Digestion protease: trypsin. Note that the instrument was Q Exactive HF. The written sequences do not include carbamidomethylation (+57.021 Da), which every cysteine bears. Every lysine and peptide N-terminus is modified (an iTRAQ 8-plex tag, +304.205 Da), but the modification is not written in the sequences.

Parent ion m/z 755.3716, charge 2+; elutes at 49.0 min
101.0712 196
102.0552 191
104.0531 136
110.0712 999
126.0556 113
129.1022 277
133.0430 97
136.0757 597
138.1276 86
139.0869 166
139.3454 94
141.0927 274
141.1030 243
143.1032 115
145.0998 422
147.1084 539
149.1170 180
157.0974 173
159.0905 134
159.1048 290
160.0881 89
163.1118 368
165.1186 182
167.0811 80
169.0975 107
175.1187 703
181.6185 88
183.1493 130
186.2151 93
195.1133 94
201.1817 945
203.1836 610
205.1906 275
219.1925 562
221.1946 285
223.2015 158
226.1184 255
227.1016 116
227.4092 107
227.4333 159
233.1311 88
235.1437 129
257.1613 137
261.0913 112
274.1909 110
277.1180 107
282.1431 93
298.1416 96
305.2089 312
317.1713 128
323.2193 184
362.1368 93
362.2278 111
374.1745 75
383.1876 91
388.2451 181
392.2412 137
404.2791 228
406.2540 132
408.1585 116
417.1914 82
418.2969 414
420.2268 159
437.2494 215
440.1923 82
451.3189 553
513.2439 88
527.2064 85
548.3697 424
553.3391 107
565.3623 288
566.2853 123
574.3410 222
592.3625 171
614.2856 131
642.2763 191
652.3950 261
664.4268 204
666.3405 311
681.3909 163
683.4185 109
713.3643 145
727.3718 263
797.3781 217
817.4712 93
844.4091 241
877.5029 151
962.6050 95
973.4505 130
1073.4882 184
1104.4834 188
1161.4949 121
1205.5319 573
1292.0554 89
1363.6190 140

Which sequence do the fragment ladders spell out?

The precursor ion (m/z 755.3716, charge 2+) has a neutral mass of 1508.729 Da.

y ladder from the C-terminus, baseline water + proton = 19.018:
y1 175.1187: +156.1009 = R
y2 274.1909: +99.0722 = V
y3 437.2494: +163.0585 = Y
y4 566.2853: +129.0359 = E
y5 713.3643: +147.0790 = F
y6 844.4091: +131.0448 = M
y7 973.4505: +129.0414 = E
y8 1104.4834: +131.0329 = M
From: last y ion; to: whole peptide (MH+); difference: 405.25 = T with the terminal +304.21

From the N-terminus, the b series, with one proton (1.007) as its origin:
b1 406.2540: +405.2467 = T with the terminal +304.21
b3 666.3405: +260.0865 = a gap (could be E + M, in either order)
b4 797.3781: +131.0376 = M
b6 1073.4882: +276.1101 = a gap (could be E + F, in either order)
MH+ less water exceeds the last b ion by 418.24, corresponding to a gap, left open

We match the spectrum to TMEMFEYVR, calculated mass 1508.731 Da.

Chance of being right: 99%
Peaks accounted for: [(175.1187, "y1 +R"), (274.1909, "y2 +V"), (437.2494, "y3 +Y"), (566.2853, "y4 +E"), (713.3643, "y5 +F"), (844.4091, "y6 +M"), (973.4505, "y7 +E"), (1104.4834, "y8 +M"), (406.2540, "b1 +T"), (666.3405, "b3 +ME"), (797.3781, "b4 +M"), (1073.4882, "b6 +FE"), (257.1613, "y2-NH3"), (420.2268, "y3-NH3"), (102.0552, "imm(E)"), (104.0531, "imm(M)"), (136.0757, "imm(Y)")]